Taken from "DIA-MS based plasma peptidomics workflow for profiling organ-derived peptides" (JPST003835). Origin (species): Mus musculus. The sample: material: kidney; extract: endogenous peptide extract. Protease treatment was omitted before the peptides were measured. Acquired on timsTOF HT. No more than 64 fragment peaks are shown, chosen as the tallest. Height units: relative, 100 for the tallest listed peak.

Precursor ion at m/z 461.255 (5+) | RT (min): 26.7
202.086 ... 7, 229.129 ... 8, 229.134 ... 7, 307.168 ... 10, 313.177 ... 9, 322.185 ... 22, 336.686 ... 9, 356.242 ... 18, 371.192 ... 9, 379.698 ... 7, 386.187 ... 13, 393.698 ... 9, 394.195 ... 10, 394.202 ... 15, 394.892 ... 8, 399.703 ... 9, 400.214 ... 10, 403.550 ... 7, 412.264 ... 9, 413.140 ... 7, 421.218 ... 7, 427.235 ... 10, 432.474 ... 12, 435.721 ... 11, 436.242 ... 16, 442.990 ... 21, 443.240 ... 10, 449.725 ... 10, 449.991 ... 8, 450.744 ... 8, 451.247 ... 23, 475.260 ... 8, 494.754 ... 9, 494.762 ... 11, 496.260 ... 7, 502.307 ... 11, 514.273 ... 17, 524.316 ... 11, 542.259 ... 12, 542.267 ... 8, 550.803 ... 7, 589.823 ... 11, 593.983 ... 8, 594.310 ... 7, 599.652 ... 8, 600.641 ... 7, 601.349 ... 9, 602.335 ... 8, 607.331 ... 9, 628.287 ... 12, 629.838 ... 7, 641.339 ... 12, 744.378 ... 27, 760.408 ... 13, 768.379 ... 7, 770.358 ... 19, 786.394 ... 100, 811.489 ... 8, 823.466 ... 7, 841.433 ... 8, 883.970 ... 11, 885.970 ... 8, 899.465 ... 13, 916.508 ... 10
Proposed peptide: ARKEWDLKPMADRAQVFLK
Conf.: probable
Mods: none
Bonds covered: 5 of 18
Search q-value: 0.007
Source protein: Delta-1-pyrroline-5-carboxylate dehydrogenase, mitochondrial (Aldh4a1, Q8CHT0)
Location: 111-129
Assigned peaks: 356.242 b3 | 393.698 b6++ | 589.823 y10++ | 599.652 b15+++ | 629.838 y11-NH3++ | 768.379 b6-H2O | 786.394 b6 | 899.465 b7